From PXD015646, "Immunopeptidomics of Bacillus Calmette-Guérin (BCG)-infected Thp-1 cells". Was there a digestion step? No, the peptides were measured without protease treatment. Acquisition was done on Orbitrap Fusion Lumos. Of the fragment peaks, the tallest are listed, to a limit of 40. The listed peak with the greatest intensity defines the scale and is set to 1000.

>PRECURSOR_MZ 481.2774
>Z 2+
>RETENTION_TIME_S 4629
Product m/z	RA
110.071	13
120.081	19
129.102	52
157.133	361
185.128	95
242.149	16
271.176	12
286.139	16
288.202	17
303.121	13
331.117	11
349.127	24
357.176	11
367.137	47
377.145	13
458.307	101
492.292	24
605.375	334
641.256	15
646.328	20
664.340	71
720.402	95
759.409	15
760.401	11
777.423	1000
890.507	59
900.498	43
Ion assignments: 777.423 y_7, 157.133 a_2, 605.375 y_5, 458.307 y_4, 185.128 b_2, 720.402 y_6, 890.507 y_8, 120.081 immonium F, 288.202 y_2, 286.139 int. LGD, 242.149 b_3, 759.409 y_7-H2O, 377.145 int. GDFG, 271.176 y_2-NH3, 357.176 b_4, 760.401 y_7-NH3
Interpretation: ALGDFGIRL
How sure: firm
Modified residues: none | Molecular formula: C44H72N12O12 | Monoisotopic mass: 960.5393 Da | Bonds covered: 6 of 8 | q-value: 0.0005 | Protein match: NACHT, LRR and PYD domains-containing protein 3 (NLRP3, Q96P20) | Location: 809-817 | Precursor neutral mass: 960.540 Da | Order taken from the database: G6-I7, R8-L9